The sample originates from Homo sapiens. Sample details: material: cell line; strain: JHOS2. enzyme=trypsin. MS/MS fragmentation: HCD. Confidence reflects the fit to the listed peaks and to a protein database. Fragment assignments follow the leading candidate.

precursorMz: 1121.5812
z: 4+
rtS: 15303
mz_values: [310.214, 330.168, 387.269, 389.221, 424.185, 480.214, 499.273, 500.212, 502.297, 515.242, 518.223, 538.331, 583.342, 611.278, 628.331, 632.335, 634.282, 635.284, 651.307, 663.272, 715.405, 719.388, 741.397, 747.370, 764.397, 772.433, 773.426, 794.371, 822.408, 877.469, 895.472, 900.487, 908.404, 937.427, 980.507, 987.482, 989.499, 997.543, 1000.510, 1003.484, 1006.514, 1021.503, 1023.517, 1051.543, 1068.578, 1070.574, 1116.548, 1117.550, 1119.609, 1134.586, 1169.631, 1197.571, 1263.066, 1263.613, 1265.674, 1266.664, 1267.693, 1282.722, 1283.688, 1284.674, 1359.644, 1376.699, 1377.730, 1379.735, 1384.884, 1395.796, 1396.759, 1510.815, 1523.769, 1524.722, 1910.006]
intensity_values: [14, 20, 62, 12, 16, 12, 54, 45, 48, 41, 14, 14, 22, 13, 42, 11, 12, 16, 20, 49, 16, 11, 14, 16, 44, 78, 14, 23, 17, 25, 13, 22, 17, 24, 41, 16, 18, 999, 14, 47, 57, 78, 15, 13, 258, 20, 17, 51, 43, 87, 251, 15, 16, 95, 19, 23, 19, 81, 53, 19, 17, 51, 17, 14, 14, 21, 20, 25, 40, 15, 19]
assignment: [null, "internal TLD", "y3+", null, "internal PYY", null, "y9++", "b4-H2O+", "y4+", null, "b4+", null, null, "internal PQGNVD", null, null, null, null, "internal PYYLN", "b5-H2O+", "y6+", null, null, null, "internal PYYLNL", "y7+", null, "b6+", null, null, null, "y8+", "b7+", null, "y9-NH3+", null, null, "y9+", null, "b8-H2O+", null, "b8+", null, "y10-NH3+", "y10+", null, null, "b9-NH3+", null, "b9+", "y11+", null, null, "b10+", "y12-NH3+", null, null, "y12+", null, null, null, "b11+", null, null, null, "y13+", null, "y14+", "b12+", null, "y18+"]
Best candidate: EQPYYLNLIELFLQSSYQTEIGQTLDLLTAPQGNVDLVR with an M+1 precursor, 0.45; or EQPYYLNLIELFLQ[Deamidated]SSYQTEIGQTLDLLTAPQGNVDLVR, 0.20; or EQPYYLNLIELFLQSSYQ[Deamidated]TEIGQTLDLLTAPQGNVDLVR, 0.15; or EQPYYLNLIELFLQSSYQTEIGQ[Deamidated]TLDLLTAPQGNVDLVR, 0.10
From protein: Farnesyl pyrophosphate synthase (FDPS, P14324)